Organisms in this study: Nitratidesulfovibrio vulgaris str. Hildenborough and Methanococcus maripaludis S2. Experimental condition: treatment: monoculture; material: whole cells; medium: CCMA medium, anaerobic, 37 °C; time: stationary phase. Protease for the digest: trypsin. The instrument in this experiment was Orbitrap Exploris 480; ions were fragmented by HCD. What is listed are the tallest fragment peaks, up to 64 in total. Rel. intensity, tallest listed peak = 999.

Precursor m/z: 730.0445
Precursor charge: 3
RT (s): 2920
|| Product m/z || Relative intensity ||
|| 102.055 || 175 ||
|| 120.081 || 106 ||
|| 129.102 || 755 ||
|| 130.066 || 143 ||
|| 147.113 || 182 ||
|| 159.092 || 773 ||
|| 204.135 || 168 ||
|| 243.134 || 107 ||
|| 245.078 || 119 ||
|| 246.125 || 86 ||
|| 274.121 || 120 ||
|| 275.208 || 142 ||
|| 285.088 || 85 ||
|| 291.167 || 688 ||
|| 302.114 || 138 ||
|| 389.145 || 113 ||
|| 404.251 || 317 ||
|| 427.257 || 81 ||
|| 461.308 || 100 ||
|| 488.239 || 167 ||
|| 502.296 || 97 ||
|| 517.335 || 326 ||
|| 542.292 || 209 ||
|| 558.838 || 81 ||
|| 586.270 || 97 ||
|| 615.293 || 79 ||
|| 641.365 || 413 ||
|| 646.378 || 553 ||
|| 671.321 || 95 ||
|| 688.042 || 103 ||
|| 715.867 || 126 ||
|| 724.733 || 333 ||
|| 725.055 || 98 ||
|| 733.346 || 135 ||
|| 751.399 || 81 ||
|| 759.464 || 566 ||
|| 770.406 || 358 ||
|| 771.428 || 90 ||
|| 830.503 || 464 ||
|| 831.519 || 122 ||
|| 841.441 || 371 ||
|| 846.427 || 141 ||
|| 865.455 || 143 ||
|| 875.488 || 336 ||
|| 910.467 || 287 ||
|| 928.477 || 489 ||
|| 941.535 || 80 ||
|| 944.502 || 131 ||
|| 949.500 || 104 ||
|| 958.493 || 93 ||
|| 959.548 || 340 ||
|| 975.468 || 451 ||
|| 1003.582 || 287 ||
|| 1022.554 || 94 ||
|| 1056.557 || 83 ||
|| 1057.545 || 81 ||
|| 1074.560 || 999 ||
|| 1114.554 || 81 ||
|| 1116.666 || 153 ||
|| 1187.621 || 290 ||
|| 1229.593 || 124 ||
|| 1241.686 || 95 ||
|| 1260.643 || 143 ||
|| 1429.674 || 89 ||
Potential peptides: {"KNGELVEASWDEALELISGK": "85%", "KNGELVEASWDEAIELISGK": "15%"}
Mass alone cannot separate the I and L versions.
Modified residues: none; Elemental formula: C96H154N24O34; Error: +2.6 ppm; Matched intensity: 69%; Bond coverage: 15 of 19; Protein match: F420-dependent formate dehydrogenase 1 subunit alpha (fdhA1, Q6LXQ1); Protein's organism: Methanococcus maripaludis; Order not fixed by the main ion series: K1-L5
Fragment matches (first sequence): y1 147.113; y2 204.135; y3 291.167; y4 404.251; y5 517.335; y6 646.378; y7 759.464; y8 830.503; y9 959.548; y10 1074.560; y11 1260.643; b5 542.292; b6 641.365; b7 770.406; b8 841.441; b9 928.477; b10 1114.554; b11 1229.593; b11^2 615.293; b13 1429.674; y1-H2O 129.102; y9-H2O 941.535; y10-H2O 1056.557; y10-NH3 1057.545; b9-H2O 910.467; internal EL 243.134; internal DE 245.078; internal SW-CO 246.125; internal SW 274.121; internal WD 302.114; internal SWD 389.145; internal ALEL 427.257; imm(E) 102.055; imm(W) 159.092
Probably mixed in: QRWDFIEVLKDALDSVKK, 3+, precursor 730.74. Ions: y2 275.208; y4 461.308; b4 586.270; b5 733.346; b6 846.427; y8 875.488; b7 975.468; y9 1003.582; y10 1116.666; b9 1187.621